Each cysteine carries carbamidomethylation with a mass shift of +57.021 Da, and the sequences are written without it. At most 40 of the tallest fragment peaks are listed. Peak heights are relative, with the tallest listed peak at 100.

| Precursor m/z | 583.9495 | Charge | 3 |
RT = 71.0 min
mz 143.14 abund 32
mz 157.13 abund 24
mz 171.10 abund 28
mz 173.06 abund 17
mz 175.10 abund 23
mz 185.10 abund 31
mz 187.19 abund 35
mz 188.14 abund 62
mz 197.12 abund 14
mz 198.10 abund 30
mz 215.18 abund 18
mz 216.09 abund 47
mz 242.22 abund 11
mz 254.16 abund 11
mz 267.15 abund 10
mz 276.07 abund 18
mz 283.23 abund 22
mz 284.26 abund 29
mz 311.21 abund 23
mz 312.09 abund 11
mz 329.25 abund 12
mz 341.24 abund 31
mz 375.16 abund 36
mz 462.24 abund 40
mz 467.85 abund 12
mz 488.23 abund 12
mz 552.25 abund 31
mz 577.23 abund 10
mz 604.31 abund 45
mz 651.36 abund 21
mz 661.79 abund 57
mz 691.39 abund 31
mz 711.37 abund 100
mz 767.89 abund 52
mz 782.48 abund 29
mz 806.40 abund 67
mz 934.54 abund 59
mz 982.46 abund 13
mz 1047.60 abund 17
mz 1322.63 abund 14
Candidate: NTIVDCLKDNDSSIR (0.99)
PTMs: only the fixed ones
Molecular formula: C70H120N22O28S
Monoisotopic mass: 1748.8363 Da
Mass error: -5.5 ppm
Backbone bonds with an ion: 12 of 14
Annotated peaks:
157.13 → y1-H2O
175.10 → y1
188.14 → a2
198.10 → b2-H2O
216.09 → b2
311.21 → b3-H2O
329.25 → b3
375.16 → y3
462.24 → y4
467.85 → y8++
577.23 → y5
604.31 → y10++
661.79 → y11++
691.39 → y6
711.37 → y12++
767.89 → y13++
806.40 → y7
934.54 → y8
1047.60 → y9
1322.63 → y11

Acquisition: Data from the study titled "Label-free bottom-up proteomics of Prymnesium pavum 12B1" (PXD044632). Material from Prymnesium parvum was analysed. Sample conditions: strain: 12B1; material: lyophilized cell pellet; extract: tryptic peptides (urea/SDS lysate). enzyme=trypsin. Fragmentation: HCD; instrument: Orbitrap Fusion. Low-resolution MS/MS; allow 0.5 m/z on fragment masses.